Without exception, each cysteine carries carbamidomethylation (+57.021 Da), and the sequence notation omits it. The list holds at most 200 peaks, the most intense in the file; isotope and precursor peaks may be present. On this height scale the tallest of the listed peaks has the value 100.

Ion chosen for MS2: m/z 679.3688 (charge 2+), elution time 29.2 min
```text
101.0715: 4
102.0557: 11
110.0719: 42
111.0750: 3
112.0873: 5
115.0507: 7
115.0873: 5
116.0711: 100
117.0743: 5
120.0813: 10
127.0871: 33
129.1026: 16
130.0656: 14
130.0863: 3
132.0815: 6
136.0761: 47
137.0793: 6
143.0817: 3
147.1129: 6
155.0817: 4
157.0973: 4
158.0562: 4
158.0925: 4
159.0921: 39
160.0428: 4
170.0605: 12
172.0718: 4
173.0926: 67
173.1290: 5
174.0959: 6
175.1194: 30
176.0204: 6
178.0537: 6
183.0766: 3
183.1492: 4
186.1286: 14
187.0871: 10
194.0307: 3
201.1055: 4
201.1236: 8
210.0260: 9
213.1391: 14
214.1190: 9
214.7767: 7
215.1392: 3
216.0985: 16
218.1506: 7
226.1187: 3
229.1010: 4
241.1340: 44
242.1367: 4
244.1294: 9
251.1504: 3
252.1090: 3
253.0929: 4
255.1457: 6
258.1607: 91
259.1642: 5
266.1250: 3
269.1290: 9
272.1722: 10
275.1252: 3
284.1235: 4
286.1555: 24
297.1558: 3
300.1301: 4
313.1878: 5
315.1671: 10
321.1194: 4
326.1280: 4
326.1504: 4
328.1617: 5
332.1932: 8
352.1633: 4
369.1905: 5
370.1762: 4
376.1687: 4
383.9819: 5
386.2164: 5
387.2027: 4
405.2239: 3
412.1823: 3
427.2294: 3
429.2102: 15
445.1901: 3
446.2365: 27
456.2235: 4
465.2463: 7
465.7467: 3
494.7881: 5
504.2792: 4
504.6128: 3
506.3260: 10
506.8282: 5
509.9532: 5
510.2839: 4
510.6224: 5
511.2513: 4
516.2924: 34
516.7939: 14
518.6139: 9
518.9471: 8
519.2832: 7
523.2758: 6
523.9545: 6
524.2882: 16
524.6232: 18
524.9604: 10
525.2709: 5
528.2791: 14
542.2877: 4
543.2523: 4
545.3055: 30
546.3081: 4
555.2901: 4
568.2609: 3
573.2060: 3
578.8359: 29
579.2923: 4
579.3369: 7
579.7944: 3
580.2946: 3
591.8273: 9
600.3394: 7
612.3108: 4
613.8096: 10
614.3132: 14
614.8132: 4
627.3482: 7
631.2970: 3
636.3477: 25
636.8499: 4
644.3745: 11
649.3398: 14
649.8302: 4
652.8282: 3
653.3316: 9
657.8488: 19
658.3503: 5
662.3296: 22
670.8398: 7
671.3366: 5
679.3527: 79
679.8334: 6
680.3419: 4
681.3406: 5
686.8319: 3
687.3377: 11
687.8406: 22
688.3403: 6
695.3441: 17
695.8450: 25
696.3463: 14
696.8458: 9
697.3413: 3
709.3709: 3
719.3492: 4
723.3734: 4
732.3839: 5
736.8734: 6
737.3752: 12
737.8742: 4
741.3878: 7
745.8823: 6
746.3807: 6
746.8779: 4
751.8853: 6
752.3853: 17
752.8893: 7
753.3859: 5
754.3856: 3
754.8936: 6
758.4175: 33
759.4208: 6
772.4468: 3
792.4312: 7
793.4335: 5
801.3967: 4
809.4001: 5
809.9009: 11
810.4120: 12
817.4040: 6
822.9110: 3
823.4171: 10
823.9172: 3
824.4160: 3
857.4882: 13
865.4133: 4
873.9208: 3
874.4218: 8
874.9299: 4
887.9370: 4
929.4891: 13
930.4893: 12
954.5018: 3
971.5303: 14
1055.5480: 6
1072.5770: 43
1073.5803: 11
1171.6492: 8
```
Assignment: WVTNVNVVNNAK
Probability: 99%
Matched intensity: 24%; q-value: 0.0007; Protein: Nitrite oxidoreductase, alpha subunit (nxrA, A0A0S4KRS1); Position in protein: 651-662; Organism: Candidatus Nitrospira; Measured neutral mass: 1356.723 Da; Order not fixed by the main ion series: none
Annotated peaks:
  147.1129 y1
  218.1506 y2
  332.1932 y3
  446.2365 y4
  545.3055 y5
  644.3745 y6
  758.4175 y7
  857.4882 y8
  971.5303 y9
  1072.5770 y10
  1171.6492 y11
  286.1555 b2
  387.2027 b3
  129.1026 y1-H2O
  130.0863 y1-NH3
  201.1236 y2-NH3
  315.1671 y3-NH3
  429.2102 y4-NH3
  528.2791 y5-NH3
  627.3482 y6-NH3
  741.3878 y7-NH3
  954.5018 y9-NH3
  1055.5480 y10-NH3
  369.1905 b3-H2O
  258.1607 a2
  300.1301 int NNA
  313.1878 int VNV
  328.1617 int NVN
  427.2294 int NVNV
  159.0921 imm W
  259.1642 a2 isotope
  546.3081 y5 isotope
  759.4208 y7 isotope
  1073.5803 y10 isotope

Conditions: The material is from Candidatus Nitrospira inopinata. Proteomics of the comammox bacterium Nitrospira inopinata grown on guanidine or ammonium as sole substrate. The design compares protein expression between the two substrate treatments, with replicate cultures. The protease used was trypsin. Instrument: Q Exactive HF; fragmentation: HCD.